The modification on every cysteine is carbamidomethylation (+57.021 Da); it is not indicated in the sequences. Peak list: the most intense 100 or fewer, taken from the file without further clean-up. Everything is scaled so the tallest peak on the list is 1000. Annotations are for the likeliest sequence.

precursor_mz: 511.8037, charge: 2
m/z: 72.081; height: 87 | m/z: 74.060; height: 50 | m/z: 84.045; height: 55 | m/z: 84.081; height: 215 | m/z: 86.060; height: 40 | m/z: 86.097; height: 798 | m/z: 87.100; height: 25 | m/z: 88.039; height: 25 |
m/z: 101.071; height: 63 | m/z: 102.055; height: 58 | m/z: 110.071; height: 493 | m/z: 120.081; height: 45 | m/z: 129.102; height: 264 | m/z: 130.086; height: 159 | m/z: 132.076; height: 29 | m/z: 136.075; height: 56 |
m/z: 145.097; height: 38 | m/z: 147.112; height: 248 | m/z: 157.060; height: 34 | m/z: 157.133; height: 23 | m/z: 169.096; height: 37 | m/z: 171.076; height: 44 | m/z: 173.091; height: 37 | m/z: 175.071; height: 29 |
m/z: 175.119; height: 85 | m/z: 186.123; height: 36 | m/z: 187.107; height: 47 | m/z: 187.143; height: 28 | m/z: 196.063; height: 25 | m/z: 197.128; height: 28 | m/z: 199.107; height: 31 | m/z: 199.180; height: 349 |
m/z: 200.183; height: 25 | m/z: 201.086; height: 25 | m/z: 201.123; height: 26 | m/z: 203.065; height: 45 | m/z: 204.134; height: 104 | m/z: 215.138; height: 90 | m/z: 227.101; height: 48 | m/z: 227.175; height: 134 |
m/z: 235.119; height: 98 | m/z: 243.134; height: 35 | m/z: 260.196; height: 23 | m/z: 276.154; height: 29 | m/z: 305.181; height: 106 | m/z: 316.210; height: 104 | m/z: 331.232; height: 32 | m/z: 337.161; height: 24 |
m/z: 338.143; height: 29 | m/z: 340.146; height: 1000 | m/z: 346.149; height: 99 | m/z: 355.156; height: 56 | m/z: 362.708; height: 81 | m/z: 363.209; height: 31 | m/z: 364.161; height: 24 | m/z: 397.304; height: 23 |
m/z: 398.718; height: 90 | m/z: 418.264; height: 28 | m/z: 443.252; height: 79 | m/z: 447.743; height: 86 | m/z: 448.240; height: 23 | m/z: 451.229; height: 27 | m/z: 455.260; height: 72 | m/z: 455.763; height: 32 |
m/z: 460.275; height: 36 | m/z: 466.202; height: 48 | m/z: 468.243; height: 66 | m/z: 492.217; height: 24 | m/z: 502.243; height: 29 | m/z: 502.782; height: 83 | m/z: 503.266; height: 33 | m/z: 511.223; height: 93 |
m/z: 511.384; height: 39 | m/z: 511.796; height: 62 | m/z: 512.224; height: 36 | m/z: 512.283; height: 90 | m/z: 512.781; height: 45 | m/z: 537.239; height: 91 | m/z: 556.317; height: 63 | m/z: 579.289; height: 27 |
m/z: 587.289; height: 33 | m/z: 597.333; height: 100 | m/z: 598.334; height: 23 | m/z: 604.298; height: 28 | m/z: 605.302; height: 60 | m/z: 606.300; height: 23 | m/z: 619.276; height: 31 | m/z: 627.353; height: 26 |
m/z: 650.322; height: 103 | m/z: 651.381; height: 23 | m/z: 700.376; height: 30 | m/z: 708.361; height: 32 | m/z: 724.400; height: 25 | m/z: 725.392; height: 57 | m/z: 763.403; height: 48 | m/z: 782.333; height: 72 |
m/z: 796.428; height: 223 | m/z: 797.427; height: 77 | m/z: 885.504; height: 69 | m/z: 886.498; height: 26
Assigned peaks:
ion	m/z
y1	147.112
y2	260.196
y3	331.232
y4	460.275
y5	597.333
y6	725.392
y7	796.428
y7++	398.718
y8++	455.260
b2	227.175
b7	763.403
y1-H2O	129.102
y1-NH3	130.086
y4-NH3	443.252
y6-NH3	708.361
a2	199.180
internal AQH	337.161
internal HEA	338.143
internal HEAI	451.229
internal AQHE	466.202
imm. E-H2O	84.045
imm. K-NH3	84.081
imm. L/I	86.097
imm. Q	101.071
imm. E	102.055
imm. H	110.071
imm. L/I M+1	87.100
a2 M+1	200.183
y8++ M+1	455.763
y5 M+1	598.334
y7 M+1	797.427
Call: LLAQHEAIK
Reliability: 0.99
Next best: none
Modifications: none | Elemental formula: C46H79N13O13 | Calculated monoisotopic mass: 1021.5920 Da | Precursor error: +0.8 ppm | Intensity explained: 48% | Bonds covered: 8 of 8 | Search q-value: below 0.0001

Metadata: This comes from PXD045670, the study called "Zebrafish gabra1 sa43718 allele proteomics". Source organism: Danio rerio. Recorded for this sample: material: whole brain homogenate. Enzyme: trypsin. Data acquired on Q Exactive.